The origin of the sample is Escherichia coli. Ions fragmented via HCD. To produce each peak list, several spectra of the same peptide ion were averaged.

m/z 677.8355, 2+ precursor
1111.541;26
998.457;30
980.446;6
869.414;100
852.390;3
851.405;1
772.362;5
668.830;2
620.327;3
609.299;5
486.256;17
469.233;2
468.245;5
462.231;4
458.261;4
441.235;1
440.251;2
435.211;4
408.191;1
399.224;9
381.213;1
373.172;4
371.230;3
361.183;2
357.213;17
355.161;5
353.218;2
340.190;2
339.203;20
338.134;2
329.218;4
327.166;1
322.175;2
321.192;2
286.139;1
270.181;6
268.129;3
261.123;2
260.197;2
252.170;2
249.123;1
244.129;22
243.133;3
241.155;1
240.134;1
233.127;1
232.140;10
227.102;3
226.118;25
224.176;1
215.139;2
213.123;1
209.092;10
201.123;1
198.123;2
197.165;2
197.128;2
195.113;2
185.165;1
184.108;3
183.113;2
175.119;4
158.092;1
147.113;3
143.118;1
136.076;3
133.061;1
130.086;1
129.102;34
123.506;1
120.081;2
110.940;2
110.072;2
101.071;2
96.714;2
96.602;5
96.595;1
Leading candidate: DKLEPYFTEGR 99%
PTMs: none
Molecular formula: C61H91N15O20
Theoretical neutral mass: 1353.6565 Da
From protein: Glycine--tRNA ligase beta subunit (glyS, P00961)
Location: 623-633
Annotated peaks:
- 120.081: immonium F
- 136.076: immonium Y
- 158.092: y1-NH3
- 175.119: y1
- 215.139: internal LE-CO
- 226.118: b2-H2O
- 227.102: b2-NH3
- 232.140: y2
- 233.127: internal PY-CO
- 243.133: internal LE
- 244.129: b2
- 249.123: internal FT
- 261.123: internal PY
- 329.218: a3
- 339.203: b3-H2O
- 340.190: b3-NH3
- 353.218: internal KLE-H2O
- 357.213: b3
- 361.183: y3
- 371.230: internal KLE
- 408.191: internal PYF
- 435.211: y7++
- 458.261: a4
- 462.231: y4
- 468.245: b4-H2O
- 469.233: b4-NH3
- 486.256: b4
- 609.299: y5
- 620.327: y10++
- 668.830: precursor-H2O++
- 772.362: y6
- 851.405: y7-H2O
- 852.390: y7-NH3
- 869.414: y7
- 980.446: y8-H2O
- 998.457: y8
- 1111.541: y9